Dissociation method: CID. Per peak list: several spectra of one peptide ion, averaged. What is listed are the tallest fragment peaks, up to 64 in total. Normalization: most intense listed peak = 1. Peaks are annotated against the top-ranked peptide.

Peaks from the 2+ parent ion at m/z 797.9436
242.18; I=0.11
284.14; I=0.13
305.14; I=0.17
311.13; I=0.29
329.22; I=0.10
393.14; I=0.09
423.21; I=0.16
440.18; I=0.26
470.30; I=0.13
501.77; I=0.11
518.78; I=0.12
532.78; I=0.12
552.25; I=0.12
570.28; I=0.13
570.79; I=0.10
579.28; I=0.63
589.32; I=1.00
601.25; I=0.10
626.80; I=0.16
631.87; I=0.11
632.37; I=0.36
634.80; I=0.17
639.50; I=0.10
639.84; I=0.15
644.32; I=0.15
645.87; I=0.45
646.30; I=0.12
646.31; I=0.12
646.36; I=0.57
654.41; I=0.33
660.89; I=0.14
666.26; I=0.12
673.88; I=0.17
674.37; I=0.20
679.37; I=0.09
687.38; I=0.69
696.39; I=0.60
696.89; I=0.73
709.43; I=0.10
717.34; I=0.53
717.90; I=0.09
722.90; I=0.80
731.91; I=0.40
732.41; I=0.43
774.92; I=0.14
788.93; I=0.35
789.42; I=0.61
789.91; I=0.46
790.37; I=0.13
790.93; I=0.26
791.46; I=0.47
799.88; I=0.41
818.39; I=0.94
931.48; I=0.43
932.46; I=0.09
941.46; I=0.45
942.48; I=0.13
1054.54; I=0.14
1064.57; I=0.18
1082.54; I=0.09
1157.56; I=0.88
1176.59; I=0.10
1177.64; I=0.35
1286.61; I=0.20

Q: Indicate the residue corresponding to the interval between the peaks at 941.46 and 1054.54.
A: The spacing comes out at 113.08. That corresponds to leucine or isoleucine (L/I), residue mass 113.08.

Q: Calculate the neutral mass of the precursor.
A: Neutral mass = 2 × (m/z − 1.00728) = 1593.873 Da.

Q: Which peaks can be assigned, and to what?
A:
- 589.32: b11(2+)
- 722.90: b14-18(2+)
- 696.89: b13(2+) iso1
- 687.38: b13-18(2+)
- 789.42: precursor-17(2+)
- 696.39: b13(2+)
- 646.36: b12(2+) iso1
- 791.46: b7
- 789.91: precursor-17(2+) iso1
- 645.87: b12(2+)
- 941.46: y9
- 732.41: b14(2+) iso1
- 731.91: b14(2+)
- 1177.64: b11
- 788.93: precursor-18(2+)
- 654.41: b6
- 1064.57: b10
- 305.14: y3
- 1054.54: y10
- 470.30: b4
- 532.78: b10(2+)
- 242.18: b2

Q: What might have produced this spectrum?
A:
  KIIDAIHSGELLTAN, probability 0.99

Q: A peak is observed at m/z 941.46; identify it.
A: For m/z 941.46, the assignment is y9: the last 9 residues (HSGELLTAN), charge 1+.

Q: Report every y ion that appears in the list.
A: y3, y9 and y10.